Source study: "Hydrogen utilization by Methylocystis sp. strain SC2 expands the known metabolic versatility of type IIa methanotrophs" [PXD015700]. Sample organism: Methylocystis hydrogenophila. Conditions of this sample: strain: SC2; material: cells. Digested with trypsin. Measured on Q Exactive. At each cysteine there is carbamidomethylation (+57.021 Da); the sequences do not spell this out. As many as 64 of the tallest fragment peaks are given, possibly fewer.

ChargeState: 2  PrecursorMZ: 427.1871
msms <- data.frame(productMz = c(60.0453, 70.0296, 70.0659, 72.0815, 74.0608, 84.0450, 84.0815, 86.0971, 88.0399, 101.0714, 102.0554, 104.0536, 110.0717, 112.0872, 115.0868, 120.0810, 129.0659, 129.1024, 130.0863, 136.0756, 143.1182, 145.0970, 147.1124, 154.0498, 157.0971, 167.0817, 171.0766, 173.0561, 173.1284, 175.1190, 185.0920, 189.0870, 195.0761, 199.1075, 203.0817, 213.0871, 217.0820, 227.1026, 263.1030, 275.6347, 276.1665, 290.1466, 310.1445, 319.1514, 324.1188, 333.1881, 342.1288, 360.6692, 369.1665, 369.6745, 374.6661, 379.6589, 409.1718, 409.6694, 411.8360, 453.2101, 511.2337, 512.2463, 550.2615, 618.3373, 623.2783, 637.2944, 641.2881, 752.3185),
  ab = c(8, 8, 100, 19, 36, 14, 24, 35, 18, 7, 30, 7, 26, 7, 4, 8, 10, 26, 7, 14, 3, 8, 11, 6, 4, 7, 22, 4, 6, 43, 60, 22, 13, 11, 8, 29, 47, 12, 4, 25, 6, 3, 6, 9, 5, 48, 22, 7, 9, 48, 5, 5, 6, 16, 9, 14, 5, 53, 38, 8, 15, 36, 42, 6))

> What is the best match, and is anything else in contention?
  TN[Deamidated]SPYDR	0.99

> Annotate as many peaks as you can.
imm(S) at 60.0453; imm(P) at 70.0659; a1+ at 74.0608; imm(D) at 88.0399; imm(R-NH3) at 112.0872; imm(Y) at 136.0756; y1+ at 175.1190; a2+ at 189.0870; b2+ at 217.0820; y4++ at 275.6347; y2+ at 290.1466; y5-H2O++ at 310.1445; y5++ at 319.1514; y3+ at 453.2101; y4+ at 550.2615; y5+ at 637.2944; y6+ at 752.3185

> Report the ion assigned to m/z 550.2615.
It is y4+ at m/z 550.2615: the last 4 residues (PYDR), charge 1+.

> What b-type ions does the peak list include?
b2.

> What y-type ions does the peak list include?
y1, y2, y3, y4, y5 and y6.